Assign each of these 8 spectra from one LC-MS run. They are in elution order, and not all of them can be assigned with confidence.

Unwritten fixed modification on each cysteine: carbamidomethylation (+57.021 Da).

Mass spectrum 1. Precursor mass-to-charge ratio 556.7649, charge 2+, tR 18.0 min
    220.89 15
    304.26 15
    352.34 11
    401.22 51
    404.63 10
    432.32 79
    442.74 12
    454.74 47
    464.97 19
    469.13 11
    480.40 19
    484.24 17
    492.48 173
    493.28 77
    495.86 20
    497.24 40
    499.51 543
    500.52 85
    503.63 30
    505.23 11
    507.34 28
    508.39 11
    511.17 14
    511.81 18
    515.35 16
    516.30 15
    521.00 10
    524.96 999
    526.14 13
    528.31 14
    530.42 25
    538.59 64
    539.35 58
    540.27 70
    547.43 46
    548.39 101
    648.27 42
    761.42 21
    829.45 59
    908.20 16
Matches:
#1 GM(+15.99)M(+15.99)LTDKER (highly likely)
Assigned peaks: 432.32 [y3]; 454.74 [y7²⁺]; 547.43 [y4]; 648.27 [y5]; 761.42 [y6]

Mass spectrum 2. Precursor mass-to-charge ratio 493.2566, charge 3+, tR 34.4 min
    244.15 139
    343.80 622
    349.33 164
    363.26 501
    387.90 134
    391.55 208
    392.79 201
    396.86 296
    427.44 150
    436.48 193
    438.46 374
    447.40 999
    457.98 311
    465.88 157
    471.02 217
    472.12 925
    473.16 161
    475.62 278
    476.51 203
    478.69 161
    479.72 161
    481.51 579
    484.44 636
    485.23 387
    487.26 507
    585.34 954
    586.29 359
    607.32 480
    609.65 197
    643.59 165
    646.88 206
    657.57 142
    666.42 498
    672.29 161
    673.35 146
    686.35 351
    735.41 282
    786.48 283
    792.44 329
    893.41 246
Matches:
#1 RDEAITGQSEMLK (highly likely)
Assigned peaks: 244.15 [a2]; 343.80 [b6²⁺]; 387.90 [y7-H2O²⁺]; 396.86 [y7²⁺]; 427.44 [b8-H2O²⁺]; 436.48 [b8²⁺]; 447.40 [y8²⁺]; 472.12 [b4]; 473.16 [b4 iso1]; 487.26 [precursor-H2O³⁺]; 585.34 [b5]; 586.29 [b5 iso1]; 607.32 [y5]; 609.65 [b11²⁺]; 657.57 [b12-H2O²⁺]; 666.42 [b12²⁺]; 686.35 [b6]; 735.41 [y6]; 792.44 [y7]; 893.41 [y8]

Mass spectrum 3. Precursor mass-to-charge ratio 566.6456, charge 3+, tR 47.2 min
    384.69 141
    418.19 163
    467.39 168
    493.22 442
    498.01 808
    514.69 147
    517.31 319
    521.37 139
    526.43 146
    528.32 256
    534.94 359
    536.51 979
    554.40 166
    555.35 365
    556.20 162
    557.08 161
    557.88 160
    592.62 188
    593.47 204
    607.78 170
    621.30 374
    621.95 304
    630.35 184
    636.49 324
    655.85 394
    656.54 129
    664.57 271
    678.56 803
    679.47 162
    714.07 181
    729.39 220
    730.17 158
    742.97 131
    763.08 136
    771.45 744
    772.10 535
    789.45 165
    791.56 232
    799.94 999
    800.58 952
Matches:
#1 VGGENGIGRLDIVENR (almost certain)
Assigned peaks: 418.19 [y3]; 517.31 [y4]; 534.94 [b11²⁺]; 536.51 [y9²⁺]; 621.30 [y11²⁺]; 630.35 [y5]; 678.56 [y12²⁺]; 742.97 [y13²⁺]; 771.45 [y14²⁺]; 799.94 [y15²⁺]

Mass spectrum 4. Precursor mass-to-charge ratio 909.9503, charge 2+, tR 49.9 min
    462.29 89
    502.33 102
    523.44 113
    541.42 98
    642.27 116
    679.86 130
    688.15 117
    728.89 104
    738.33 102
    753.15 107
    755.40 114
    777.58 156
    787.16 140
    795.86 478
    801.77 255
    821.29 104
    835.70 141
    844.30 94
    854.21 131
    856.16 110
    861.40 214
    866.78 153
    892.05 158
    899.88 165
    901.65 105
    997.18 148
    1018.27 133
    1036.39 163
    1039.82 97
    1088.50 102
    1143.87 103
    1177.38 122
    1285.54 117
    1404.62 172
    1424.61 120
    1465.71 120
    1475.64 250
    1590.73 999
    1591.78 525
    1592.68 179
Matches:
#1 RLATVTSDGDATSEADPL (highly likely)
Assigned peaks: 523.44 [b5-H2O]; 541.42 [b5]; 642.27 [b6]; 738.33 [b15²⁺]; 795.86 [b16²⁺]; 844.30 [b8]; 1177.38 [y12]; 1404.62 [b14]; 1475.64 [b15]; 1590.73 [b16]; 1591.78 [b16 iso1]

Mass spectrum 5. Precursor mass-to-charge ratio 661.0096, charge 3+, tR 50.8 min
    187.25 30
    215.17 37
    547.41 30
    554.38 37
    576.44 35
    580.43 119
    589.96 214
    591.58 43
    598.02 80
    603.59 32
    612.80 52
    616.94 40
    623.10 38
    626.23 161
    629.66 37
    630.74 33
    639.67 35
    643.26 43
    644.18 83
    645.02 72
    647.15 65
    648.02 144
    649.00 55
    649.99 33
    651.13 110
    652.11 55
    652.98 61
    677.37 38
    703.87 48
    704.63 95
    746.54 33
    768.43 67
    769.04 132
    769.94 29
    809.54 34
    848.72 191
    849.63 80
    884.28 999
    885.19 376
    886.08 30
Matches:
#1 TLACEIVPAVCGSSFKNK (about even)
#2 TIACEIVPAVCGSSFKNK (about even)
The sequence fits with Ile and with Leu.
Assigned peaks under the best match: 187.25 [a2]; 215.17 [b2]; 589.96 [y16³⁺]; 598.02 [y11²⁺]; 703.87 [y13²⁺]; 768.43 [y14²⁺]; 848.72 [y15²⁺]; 884.28 [y16²⁺ or b8]

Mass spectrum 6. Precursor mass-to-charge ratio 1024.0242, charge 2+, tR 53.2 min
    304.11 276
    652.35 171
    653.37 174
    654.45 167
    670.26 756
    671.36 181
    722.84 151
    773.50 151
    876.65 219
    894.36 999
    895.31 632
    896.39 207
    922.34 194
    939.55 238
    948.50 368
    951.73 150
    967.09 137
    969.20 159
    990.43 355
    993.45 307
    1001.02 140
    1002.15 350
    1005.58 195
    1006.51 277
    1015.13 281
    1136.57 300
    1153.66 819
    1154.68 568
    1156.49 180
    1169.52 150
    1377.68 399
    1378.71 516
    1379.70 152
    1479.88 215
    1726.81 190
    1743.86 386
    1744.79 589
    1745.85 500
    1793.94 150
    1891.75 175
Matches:
#1 RPVTTDLLAADSGVTMDER (highly likely)
Assigned peaks: 304.11 [y2]; 652.35 [b6-H2O]; 653.37 [b6-NH3]; 670.26 [b6]; 671.36 [b6 iso1]; 894.36 [y8]; 895.31 [y8 iso1]; 939.55 [a9]; 1015.13 [precursor-H2O²⁺]; 1136.57 [b11-NH3]; 1153.66 [b11]; 1154.68 [b11 iso1]; 1377.68 [y13]; 1378.71 [b14-H2O]; 1479.88 [b15-H2O]; 1726.81 [b17-NH3]; 1743.86 [b17]; 1793.94 [y17]

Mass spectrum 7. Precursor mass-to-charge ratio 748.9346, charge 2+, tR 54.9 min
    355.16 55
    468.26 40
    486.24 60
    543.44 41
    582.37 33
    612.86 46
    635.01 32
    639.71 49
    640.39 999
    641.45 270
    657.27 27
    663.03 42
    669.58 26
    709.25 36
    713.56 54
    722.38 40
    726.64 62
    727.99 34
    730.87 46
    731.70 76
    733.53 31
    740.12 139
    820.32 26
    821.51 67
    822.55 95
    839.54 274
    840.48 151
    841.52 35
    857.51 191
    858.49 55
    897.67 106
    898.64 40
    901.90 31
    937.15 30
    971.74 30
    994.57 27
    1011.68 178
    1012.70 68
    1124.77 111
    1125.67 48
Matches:
#1 TATVINGSLPGPTLR (almost certain)
Assigned peaks: 355.16 [b4-H2O]; 543.44 [y5]; 582.37 [b6-H2O]; 640.39 [y6]; 641.45 [y6 iso1]; 657.27 [b7]; 663.03 [y13²⁺]; 740.12 [precursor-H2O²⁺]; 822.55 [y8-H2O]; 839.54 [b9-H2O]; 857.51 [b9]; 858.49 [b9 iso1]; 897.67 [y9]; 898.64 [y9 iso1]; 1011.68 [y10 or b11]; 1124.77 [y11]; 1125.67 [y11 iso1]

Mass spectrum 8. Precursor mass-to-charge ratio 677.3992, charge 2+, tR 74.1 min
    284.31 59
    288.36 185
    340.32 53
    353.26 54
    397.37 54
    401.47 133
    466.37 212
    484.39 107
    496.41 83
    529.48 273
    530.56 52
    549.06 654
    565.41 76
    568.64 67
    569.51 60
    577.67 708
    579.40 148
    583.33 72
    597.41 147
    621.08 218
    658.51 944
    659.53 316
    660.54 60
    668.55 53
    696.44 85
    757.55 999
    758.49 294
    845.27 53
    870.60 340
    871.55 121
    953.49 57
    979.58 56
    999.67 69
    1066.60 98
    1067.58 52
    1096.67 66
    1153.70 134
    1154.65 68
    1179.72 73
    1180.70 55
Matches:
#1 LSGPELVEQLIR (almost certain)
Assigned peaks: 288.36 [y2]; 401.47 [y3]; 466.37 [b5-H2O]; 484.39 [b5]; 529.48 [y4]; 530.56 [y4 iso1]; 549.06 [y9²⁺]; 577.67 [y10²⁺]; 579.40 [b6-H2O]; 597.41 [b6]; 621.08 [y11²⁺]; 658.51 [y5]; 659.53 [y5 iso1]; 696.44 [b7]; 757.55 [y6]; 758.49 [y6 iso1]; 870.60 [y7]; 871.55 [y7 iso1]; 953.49 [b9]; 999.67 [y8]; 1066.60 [b10]; 1067.58 [b10 iso1]; 1096.67 [y9]; 1153.70 [y10]; 1154.65 [y10 iso1]; 1179.72 [b11]; 1180.70 [b11 iso1]

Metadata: Label-free quantitative proteomics of the free-living diazotroph Azotobacter chroococcum grown under nitrogen-fixing (diazotrophic) and/or phosphorus-mobilizing conditions. Cells were sampled at matched growth and consumption rates to compare proteome changes between conditions. The dataset was later reanalysed to test how statistical methods affect functional enrichment. Conditions of this sample: organism: Azotobacter chroococcum; strain: NCIMB 8003; material: cells. Proteins were cut into peptides with trypsin. Data were collected with CID fragmentation on Orbitrap Fusion. Fragment m/z values are accurate only to about 0.5.